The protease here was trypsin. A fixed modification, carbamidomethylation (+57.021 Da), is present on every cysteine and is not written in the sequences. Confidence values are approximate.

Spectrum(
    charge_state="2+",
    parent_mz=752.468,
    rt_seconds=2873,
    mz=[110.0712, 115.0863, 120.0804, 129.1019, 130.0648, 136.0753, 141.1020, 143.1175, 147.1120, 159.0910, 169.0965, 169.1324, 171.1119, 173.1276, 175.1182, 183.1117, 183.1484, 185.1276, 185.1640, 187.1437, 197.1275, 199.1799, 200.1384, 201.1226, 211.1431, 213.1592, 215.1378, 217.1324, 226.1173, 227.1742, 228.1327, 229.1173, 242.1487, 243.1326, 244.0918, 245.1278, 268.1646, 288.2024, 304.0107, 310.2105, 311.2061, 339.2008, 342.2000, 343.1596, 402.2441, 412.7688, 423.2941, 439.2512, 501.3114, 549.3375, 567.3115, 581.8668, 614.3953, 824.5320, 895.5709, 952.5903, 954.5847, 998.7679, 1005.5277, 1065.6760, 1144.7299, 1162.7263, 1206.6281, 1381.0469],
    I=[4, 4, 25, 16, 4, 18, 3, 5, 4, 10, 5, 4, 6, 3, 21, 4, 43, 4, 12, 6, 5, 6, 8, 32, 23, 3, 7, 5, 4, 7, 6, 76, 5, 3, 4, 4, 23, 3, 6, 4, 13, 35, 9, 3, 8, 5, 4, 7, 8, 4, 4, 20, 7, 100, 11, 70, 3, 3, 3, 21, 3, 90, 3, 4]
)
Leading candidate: VEIPLGAPLLVGGLR (very high, 99%)
Mods: none
Formula: C70H122N18O18
Monoisotopic mass: 1502.9184 Da
Intensity explained: 79%
Backbone bonds with an ion: 11 of 14
Precursor neutral mass: 1502.921 Da
Peak annotations: y8 824.5320, y12 1162.7263, b2 229.1173, y10 952.5903, internal IP-CO 183.1484, internal PLGA 339.2008, a2 201.1226, internal IP 211.1431, internal PLG 268.1646, y11 1065.6760, y1 175.1182, y12^2+ 581.8668, internal LV-CO 185.1640, y9 895.5709, b3 342.2000, y4 402.2441, y5 501.3114, b4 439.2512, internal LL 227.1742, y6 614.3953, internal EI-CO 215.1378, internal LL-CO 199.1799, internal GGL 228.1327, internal LG 171.1119, internal LG-CO 143.1175, y8^2+ 412.7688, internal LGA 242.1487, internal AP 169.0965, internal GAP 226.1173, internal PLLV 423.2941, internal PLGAPL 549.3375, internal AP-CO 141.1020, internal LV 213.1592, y2 288.2024, internal EI 243.1326